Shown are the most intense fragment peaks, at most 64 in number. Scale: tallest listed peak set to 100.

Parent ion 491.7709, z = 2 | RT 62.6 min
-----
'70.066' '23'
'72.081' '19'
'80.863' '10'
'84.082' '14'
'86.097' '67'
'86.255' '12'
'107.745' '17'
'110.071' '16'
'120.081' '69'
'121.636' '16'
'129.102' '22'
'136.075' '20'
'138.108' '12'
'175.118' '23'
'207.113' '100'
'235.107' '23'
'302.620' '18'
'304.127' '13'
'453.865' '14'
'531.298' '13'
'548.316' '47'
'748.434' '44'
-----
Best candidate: SFSLPYLR - very likely
Modifications: none; Molecular formula: C47H71N11O12; Calculated monoisotopic mass: 981.5284 Da; Precursor error: -1.1 ppm; Backbone bonds with an ion: 3 of 7; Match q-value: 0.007; From protein: Uroporphyrinogen decarboxylase (ASPBRDRAFT_172619, A0A1L9UTG8); Location: 230-237; Protein's organism: Aspergillus brasiliensis; Residues the ladder does not order: S1-F2, S3-L4, P5-L7
Assigned peaks: imm P 70.066 | imm L/I 86.097 | imm F 120.081 | imm Y 136.075 | y1 175.118 | a2 207.113 | b2 235.107 | b3-H2O 304.127 | y4-NH3 531.298 | y4 548.316 | y6 748.434

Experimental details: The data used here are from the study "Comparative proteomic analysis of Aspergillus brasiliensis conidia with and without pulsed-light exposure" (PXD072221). Sample from Aspergillus brasiliensis CBS 101740. Experimental condition: strain: CBS 101740; material: conidia; treatment: untreated control; dose: 0 J/cm2. Proteolysis was carried out with trypsin. The mass spectrometer was Q Exactive HF.